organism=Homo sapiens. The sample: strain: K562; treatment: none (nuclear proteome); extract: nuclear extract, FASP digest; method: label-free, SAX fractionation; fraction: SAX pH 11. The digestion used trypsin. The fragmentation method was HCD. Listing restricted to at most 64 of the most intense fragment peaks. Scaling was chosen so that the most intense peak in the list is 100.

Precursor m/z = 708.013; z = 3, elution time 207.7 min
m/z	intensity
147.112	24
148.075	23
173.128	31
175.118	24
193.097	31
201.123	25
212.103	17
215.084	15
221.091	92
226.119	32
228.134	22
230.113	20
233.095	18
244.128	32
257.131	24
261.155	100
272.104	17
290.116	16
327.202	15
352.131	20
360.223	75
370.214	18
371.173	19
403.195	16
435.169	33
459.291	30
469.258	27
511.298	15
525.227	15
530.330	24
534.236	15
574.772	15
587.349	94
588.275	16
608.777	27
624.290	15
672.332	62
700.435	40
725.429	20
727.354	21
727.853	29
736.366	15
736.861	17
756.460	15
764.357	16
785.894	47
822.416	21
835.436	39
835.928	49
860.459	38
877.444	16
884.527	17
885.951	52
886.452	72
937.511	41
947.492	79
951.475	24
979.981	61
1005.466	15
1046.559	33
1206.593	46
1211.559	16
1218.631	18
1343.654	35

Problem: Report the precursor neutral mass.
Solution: The value is 2121.017 Da, the product of (m/z − 1.00728) and 3.

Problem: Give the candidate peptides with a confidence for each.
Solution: YGMTVVQHC[Carbamidomethyl]VSC[Carbamidomethyl]LGAVVNK, high, 99%

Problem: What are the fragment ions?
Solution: y(1) at 147.112 | TV-CO internal at 173.128 | a(2) at 193.097 | TV internal at 201.123 | MT-H2O internal at 215.084 | b(2) at 221.091 | VQ internal at 228.134 | MT internal at 233.095 | y(2)-NH3 at 244.128 | y(2) at 261.155 | GMT-H2O internal at 272.104 | GMT internal at 290.116 | VVQ internal at 327.202 | b(3) at 352.131 | y(3) at 360.223 | b(4)-H2O at 435.169 | y(4) at 459.291 | y(5) at 530.330 | b(5)-H2O at 534.236 | y(6) at 587.349 | b(10) 2+ at 588.275 | y(12) 2+ at 672.332 | y(7) at 700.435 | y(13)-H2O 2+ at 727.354 | y(13)-NH3 2+ at 727.853 | y(13) 2+ at 736.366 | y(13) 2+ iso1 at 736.861 | y(14) 2+ at 785.894 | y(15) 2+ at 835.436 | y(8) at 860.459 | y(16)-NH3 2+ at 877.444 | y(16) 2+ at 885.951 | y(16) 2+ iso1 at 886.452 | y(9) at 947.492 | y(17) 2+ at 951.475 | y(18) 2+ at 979.981 | y(10) at 1046.559 | y(11) at 1206.593 | y(12) at 1343.654